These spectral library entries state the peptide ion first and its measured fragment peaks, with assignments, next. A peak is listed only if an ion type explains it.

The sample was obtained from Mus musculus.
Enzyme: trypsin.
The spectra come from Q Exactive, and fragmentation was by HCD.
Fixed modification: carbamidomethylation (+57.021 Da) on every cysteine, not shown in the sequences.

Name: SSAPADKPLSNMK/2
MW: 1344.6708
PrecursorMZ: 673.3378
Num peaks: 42
104.053 6 M immonium
129.102 21 y1-H2O
130.087 7 y1-NH3
141.102 11 internal AP-CO
147.076 7 a2
147.113 18 y1
157.061 26 b2-H2O
169.097 13 internal AP
175.071 13 b2
228.098 30 b3-H2O
240.134 3 internal APA
244.129 7 internal DK
246.108 4 b3
278.154 9 y2
284.124 25 internal PAD
315.166 3 a4
325.152 2 b4-H2O
343.162 3 b4
355.162 5 internal APAD
392.197 3 y3
412.219 21 internal PADK
479.226 10 y4
502.265 7 y9++
541.787 4 y10-H2O++
542.281 7 y10-NH3++
543.260 2 internal PLSNM
550.792 100 y10++
577.303 3 y11-H2O++
586.310 23 y11++
592.313 3 y5
622.357 3 internal PADKPL
629.828 4 y12++
664.342 6 prec-H2O++
671.356 4 y6-H2O
689.364 47 y6
817.458 14 y7
932.488 13 y8
1003.522 15 y9
1068.531 3 b11
1083.549 3 y10-NH3
1100.574 35 y10
1171.605 3 y11
Certainty: 90%